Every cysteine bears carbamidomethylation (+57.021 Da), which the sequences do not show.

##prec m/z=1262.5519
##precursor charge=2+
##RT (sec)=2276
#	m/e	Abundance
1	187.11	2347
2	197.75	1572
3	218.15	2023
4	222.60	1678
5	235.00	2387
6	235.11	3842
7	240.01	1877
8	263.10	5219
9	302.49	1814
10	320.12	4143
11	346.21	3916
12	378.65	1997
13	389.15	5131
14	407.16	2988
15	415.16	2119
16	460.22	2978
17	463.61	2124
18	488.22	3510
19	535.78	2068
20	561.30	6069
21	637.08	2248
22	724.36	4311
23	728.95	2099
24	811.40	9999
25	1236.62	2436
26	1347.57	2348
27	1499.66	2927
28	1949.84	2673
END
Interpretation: DFGSVAGASGLSEDM(ox)CLSYNTGAAK
Confidence in the match: 0.90
Modified residues: oxidation on M15
Chemical formula: C104H162N28O41S2
Calculated mass: 2523.0894 Da
Mass error: -0.0 ppm
Share of listed intensity explained: 60%
Bond coverage: 8 of 24
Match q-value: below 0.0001
Protein match: Candidate beta-glycosidase Glycoside hydrolase family 16 (Fjoh_2434, A5FH59)
Taxon: Flavobacterium johnsoniae
Fragment annotation: y2 +AK (218.15) | y4 +GA (346.21) | y6 +NT (561.30) | y7 +Y (724.36) | y8 +S (811.40) | b2 +DF (263.10) | b3 +G (320.12) | b4 +S (407.16) | b4-H2O (389.15) | b5-H2O (488.22) | a2 (235.11) | int SV (187.11)

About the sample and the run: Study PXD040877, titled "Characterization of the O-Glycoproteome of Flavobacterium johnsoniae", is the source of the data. The specimen is from Flavobacterium johnsoniae UW101. Experimental condition: strain: UW101; extract: SDS-PAGE gel bands, trypsin digest. Enzyme: trypsin. The mass spectrometer used for acquisition was Orbitrap Fusion Lumos.